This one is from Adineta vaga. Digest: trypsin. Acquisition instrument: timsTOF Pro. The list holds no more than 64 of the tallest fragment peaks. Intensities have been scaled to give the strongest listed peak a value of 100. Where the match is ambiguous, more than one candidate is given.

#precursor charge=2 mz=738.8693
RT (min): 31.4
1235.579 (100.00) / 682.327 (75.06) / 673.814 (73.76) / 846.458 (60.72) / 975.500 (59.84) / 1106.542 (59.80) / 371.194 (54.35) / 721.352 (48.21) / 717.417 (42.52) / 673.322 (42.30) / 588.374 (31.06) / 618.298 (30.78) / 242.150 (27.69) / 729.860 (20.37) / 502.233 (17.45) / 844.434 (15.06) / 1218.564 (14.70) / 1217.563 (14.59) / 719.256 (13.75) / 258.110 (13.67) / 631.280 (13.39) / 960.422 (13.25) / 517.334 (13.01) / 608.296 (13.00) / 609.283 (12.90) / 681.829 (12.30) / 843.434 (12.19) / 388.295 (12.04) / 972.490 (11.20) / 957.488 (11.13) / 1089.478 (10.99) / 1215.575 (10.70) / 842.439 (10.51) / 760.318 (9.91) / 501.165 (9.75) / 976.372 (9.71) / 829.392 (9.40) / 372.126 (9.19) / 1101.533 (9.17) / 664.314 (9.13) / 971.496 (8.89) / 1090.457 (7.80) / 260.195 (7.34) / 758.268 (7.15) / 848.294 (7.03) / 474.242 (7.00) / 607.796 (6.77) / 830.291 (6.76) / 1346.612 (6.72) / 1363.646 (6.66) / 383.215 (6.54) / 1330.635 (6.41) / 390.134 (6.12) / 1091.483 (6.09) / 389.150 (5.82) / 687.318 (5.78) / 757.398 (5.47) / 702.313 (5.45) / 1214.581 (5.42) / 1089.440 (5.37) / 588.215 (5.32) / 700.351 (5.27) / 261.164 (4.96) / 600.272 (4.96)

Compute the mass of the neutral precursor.
Multiplying (m/z − 1.00728) by 2 gives a neutral mass of 1475.724 Da.

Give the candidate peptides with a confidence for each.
{"IQEMEEEAEKLK": "99%"}

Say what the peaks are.
260.20 = y2+ +LK, 388.30 = y3+ +K, 517.33 = y4+ +E, 588.37 = y5+ +A, 717.42 = y6+ +E, 846.46 = y7+ +E, 975.50 = y8+ +E, 1106.54 = y9+ +M, 1235.58 = y10+ +E, 618.30 = y10++, 1363.65 = y11+ +Q, 682.33 = y11++, 242.15 = b2+ +IQ, 371.19 = b3+ +E, 502.23 = b4+ +M, 631.28 = b5+ +E, 760.32 = b6+ +E, 1089.44 = b9+ +EAE, 1330.64 = b11+ +KL, 957.49 = y8-H2O+, 1217.56 = y10-H2O+, 1218.56 = y10-NH3+, 1346.61 = y11-NH3+, 673.32 = y11-H2O++, 673.81 = y11-NH3++, 600.27 = b10-H2O++, 474.24 = a4+, 729.86 = prec-H2O++, 258.11 = internal-QE, 372.13 = internal-EME-H2O, 389.15 = internal-QEM, 390.13 = internal-EME

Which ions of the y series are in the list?
y2, y3, y4, y5, y6, y7, y8, y9, y10 and y11.